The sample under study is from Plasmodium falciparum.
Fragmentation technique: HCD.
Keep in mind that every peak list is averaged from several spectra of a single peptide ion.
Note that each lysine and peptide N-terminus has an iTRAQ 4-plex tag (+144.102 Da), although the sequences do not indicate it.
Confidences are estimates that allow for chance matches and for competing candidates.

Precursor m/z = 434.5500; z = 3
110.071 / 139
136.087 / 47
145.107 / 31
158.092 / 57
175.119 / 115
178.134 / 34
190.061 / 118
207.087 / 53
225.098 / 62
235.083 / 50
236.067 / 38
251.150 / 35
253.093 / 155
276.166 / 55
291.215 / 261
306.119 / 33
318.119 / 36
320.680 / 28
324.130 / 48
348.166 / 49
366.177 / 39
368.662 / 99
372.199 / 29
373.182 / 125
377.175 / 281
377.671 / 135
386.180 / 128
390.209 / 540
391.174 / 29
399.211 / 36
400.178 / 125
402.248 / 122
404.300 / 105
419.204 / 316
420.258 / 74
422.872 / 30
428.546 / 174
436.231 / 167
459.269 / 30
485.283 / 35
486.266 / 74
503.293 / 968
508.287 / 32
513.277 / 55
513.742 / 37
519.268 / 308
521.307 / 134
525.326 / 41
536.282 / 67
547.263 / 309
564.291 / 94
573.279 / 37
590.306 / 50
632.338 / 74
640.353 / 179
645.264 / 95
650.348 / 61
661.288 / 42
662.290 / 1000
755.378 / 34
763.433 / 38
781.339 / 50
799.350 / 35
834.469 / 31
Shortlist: {"Q(-17.03)YQDHLNTR": "99%"}
PTMs: cyclisation to pyroglutamate on Q1
Monoisotopic mass: 1300.6282 Da
Bond coverage: 7 of 8
Marked peaks: y1 +R = 175.119 | y2 +T = 276.166 | y3 +N = 390.209 | y4 +L = 503.293 | y5 +H = 640.353 | y5^2 = 320.680 | y6 +D = 755.378 | b2 +Q(-17.03)Y = 419.204 | b3 +Q = 547.263 | b4 +D = 662.290 | b5 +H = 799.350 | b5^2 = 400.178 | b7^2 +LN = 513.742 | y1-17 = 158.092 | y3-18 = 372.199 | y3-17 = 373.182 | y4-18 = 485.283 | y4-17 = 486.266 | b4-17 = 645.264 | b5-18 = 781.339 | b5-18^2 = 391.174 | a3 = 519.268 | p-18^3 = 428.546 | int DH-28 = 225.098 | int HL = 251.150 | int DH = 253.093 | int DHL = 366.177 | H immonium = 110.071 | intact tag = 145.107